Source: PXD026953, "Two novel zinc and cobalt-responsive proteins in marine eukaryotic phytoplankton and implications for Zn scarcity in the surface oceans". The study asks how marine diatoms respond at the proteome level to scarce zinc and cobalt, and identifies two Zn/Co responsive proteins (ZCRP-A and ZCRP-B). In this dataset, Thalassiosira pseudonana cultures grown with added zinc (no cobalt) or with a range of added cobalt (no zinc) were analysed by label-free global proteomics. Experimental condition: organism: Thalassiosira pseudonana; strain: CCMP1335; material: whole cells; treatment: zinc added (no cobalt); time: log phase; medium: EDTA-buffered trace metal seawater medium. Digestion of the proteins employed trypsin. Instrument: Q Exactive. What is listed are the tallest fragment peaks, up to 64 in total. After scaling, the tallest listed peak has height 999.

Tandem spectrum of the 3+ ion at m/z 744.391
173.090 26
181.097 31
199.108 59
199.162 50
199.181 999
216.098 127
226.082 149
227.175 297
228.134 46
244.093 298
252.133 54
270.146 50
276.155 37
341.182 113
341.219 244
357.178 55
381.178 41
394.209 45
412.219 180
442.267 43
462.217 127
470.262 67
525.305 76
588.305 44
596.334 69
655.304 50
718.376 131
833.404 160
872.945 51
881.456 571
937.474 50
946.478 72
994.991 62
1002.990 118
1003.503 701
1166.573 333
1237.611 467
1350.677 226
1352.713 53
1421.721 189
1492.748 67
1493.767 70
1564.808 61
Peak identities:
y2	276.155
y4	462.217
y6	718.376
y7	833.404
y8	946.478
y9	1003.503
y10	1166.573
y11	1237.611
y12	1350.677
y13	1421.721
y14	1492.748
y19++	1002.990
b2	227.175
b3	341.219
b4	470.262
b9	881.456
y17-NH3++	872.945
y18-NH3++	937.474
a2	199.181
a4	442.267
internal TA	173.090
internal PT-H2O	181.097
internal PT	199.108
internal NE-CO	216.098
internal NE-H2O	226.082
internal IN	228.134
internal NE	244.093
internal PTA-H2O	252.133
internal PTA	270.146
internal PTAA	341.182
internal INE	357.178
internal PTAAA	412.219
internal PTAAAI	525.305
Candidates, best first:
- IINEPTAAAIAYGLDQKGEEK (0.99)
Theoretical neutral mass: 2230.1481 Da
Precursor neutral mass: 2230.151 Da
Order not shown by the fragments: P5-A7, Q16-K17, G18-E19, E20-K21